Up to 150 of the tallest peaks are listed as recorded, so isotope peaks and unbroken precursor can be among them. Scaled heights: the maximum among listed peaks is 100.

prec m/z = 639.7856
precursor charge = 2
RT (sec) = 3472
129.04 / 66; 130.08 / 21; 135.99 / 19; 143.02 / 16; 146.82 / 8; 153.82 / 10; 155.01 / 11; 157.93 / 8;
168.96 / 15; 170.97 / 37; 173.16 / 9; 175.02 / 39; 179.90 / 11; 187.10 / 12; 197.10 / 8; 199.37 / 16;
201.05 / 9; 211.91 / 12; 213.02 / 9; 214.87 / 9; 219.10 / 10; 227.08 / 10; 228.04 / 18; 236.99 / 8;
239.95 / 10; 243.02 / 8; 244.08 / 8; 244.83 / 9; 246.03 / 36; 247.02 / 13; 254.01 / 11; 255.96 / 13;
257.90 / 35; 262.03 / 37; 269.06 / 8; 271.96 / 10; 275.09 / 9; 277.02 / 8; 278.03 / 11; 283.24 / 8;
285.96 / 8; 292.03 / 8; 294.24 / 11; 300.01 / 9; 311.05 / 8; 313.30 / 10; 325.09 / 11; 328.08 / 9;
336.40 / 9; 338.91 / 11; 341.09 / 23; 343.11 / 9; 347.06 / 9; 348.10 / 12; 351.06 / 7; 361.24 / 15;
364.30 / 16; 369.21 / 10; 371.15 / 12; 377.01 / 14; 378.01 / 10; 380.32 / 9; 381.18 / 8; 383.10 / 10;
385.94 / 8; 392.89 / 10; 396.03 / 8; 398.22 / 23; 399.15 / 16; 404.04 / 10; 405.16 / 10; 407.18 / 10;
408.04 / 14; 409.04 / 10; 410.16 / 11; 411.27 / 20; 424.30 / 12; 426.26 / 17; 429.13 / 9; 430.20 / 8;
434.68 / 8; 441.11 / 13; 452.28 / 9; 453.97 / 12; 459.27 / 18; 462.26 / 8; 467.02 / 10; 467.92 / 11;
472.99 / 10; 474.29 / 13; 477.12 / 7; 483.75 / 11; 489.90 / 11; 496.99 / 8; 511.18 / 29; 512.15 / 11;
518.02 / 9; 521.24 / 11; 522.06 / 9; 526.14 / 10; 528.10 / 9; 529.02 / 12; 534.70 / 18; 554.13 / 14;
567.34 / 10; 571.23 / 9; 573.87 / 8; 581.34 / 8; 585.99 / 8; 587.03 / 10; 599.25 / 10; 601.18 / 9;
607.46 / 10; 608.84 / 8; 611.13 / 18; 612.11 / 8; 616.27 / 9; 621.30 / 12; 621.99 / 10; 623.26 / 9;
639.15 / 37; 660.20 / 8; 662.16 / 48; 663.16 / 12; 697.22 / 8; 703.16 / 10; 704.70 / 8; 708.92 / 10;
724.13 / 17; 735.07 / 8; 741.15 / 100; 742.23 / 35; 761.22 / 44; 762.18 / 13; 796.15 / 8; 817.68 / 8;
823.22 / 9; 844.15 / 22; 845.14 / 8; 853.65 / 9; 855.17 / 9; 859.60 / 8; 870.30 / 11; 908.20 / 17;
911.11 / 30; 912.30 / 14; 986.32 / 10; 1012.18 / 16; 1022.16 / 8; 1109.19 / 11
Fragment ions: 175.02 y1, 246.03 y2, 662.16 y6, 761.22 y7, 908.20 y8, 129.04 b2, 257.90 b3, 371.15 b4, 518.02 b5, 157.93 y1-NH3, 228.04 y2-H2O, 239.95 b3-H2O, 343.11 a4 or y3-H2O, 663.16 y6 13C, 762.18 y7 13C
What it could be:
- AGELM[+15.9949]VGEDDAR, confident
Molecular formula: C50H83N15O22S
Theoretical neutral mass: 1277.5558 Da
Mass error: +0.7 ppm
Backbone bonds with an ion: 7 of 11
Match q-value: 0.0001
Source protein: Stabilin-1 (STAB1, Q9NY15)
Observed mass: 1277.557 Da

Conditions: The sample is from Homo sapiens. Sample conditions: run type: fraction series; material: subcutaneous adipose tissue; fraction: gel slice 1. Cleavage enzyme: trypsin. Source instrument: Orbitrap Fusion Lumos. Fragment masses are of low resolution, good to about 0.5 m/z.